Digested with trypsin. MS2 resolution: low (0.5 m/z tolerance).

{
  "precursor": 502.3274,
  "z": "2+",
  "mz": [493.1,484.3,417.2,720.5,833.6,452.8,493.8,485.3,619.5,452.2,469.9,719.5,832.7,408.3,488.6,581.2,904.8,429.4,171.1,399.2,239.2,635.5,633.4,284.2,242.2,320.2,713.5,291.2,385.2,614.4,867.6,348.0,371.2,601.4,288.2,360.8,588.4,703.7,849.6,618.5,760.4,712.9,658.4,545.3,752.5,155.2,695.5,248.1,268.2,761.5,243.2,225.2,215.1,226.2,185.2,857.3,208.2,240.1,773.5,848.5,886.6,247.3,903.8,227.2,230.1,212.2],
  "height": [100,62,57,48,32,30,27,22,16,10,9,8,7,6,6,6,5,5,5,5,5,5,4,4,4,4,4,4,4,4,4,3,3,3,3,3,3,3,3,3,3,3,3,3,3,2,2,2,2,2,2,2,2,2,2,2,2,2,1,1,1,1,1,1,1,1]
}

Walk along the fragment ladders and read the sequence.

The neutral mass calculated from the precursor m/z 502.3274 and charge 2+ is 1002.640 Da.

The y ladder begins at 19.018 (water plus a proton) and is read from the C-terminus:
y? 155.2: +136.2 = a stretch that the mass alone does not identify
y? 291.2: +136.0 = a stretch that the mass alone does not identify
y? 619.5: +328.3 = a stretch that the mass alone does not identify
y? 720.5: +101.0 = T
y? 833.6: +113.1 = L/I
y? 904.8: +71.2 = A
MH+ - last y ion: 98.8 = V

b ions, from the N-terminus, starting at a proton (1.007):
b2 171.1: +170.1 = a gap that could be A + V, or G + L/I
b3 284.2: +113.1 = L/I
b4 385.2: +101.0 = T
b6 614.4: +229.2 = a gap that could be D + N, or K/Q + T
b7 713.5: +99.1 = V
b? 849.6: +136.1 = a stretch that the mass alone does not identify
Difference between MH+ less water and the last b ion: 136.0 = a stretch that the mass alone does not identify

Putting the steps together: VALT(229.2 Da)V(136.1 Da)(136.2 Da). This is not a full sequence. Read L as L or I.

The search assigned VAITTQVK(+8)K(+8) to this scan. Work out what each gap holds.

TQ accounts for the 229.2 gap (calc. 229.106).
K(+8) accounts for the 136.1 gap (calc. 136.109).
K(+8) accounts for the 136.2 gap (calc. 136.109).
Total: 1002.641 Da calculated, 1002.640 Da from the precursor.

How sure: secure
Assigned peaks:
155.2 y1
171.1 b2
284.2 b3
291.2 y2
360.8 y6(2+)
385.2 b4
417.2 y7(2+)
452.8 y8(2+)
493.1 precursor-18(2+)
601.4 y5-18
614.4 b6
619.5 y5
695.5 b7-18
713.5 b7
720.5 y6
833.6 y7
849.6 b8
886.6 y8-18
904.8 y8